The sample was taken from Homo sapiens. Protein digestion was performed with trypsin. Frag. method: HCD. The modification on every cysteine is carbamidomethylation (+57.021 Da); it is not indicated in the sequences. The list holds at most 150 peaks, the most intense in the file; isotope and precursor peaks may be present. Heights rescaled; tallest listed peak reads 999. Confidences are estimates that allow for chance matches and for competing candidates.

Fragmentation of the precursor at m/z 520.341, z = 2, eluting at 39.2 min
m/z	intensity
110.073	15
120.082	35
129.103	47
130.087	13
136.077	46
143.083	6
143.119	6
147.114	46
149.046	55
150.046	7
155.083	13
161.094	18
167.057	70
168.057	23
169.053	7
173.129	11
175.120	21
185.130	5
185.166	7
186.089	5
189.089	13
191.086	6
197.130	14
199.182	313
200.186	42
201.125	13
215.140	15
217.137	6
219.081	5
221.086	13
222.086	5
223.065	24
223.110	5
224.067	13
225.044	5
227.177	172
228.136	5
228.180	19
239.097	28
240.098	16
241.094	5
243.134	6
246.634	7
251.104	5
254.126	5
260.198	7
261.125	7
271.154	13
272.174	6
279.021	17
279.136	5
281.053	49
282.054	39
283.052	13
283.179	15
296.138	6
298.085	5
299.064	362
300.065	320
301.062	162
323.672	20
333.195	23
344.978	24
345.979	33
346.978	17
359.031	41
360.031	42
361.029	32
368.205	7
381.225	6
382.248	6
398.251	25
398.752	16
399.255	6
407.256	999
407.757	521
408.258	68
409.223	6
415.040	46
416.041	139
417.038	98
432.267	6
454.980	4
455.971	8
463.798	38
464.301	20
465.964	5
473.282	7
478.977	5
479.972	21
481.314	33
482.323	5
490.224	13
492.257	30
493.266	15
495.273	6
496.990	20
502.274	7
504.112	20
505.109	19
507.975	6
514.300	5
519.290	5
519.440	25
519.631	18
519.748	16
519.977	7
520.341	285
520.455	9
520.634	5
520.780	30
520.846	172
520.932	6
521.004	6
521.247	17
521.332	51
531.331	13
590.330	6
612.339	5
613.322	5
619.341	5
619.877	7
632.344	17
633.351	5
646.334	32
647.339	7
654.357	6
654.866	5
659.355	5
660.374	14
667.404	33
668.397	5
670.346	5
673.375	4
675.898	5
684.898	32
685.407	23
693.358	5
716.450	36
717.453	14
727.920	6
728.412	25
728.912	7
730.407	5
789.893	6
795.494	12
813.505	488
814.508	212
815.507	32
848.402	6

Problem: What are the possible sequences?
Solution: LLPGKVVWK, probability 0.99

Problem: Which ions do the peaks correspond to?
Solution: 129.103 = y1-H2O, 130.087 = y1-NH3, 147.114 = y1, 155.083 = internal-PG, 199.182 = a2, 200.186 = a2 isotope, 227.177 = b2, 228.180 = b2 isotope, 283.179 = internal-PGK, 333.195 = y2, 382.248 = internal-PGKV, 407.256 = y7 2+, 407.757 = y7 2+ isotope, 408.258 = y7 2+ 2nd isotope, 432.267 = y3, 463.798 = y8 2+, 464.301 = y8 2+ isotope, 481.314 = internal-PGKVV, 482.323 = internal-PGKVV isotope, 520.341 = precursor 2+, 531.331 = y4, 716.450 = y6, 717.453 = y6 isotope, 813.505 = y7, 814.508 = y7 isotope, 815.507 = y7 2nd isotope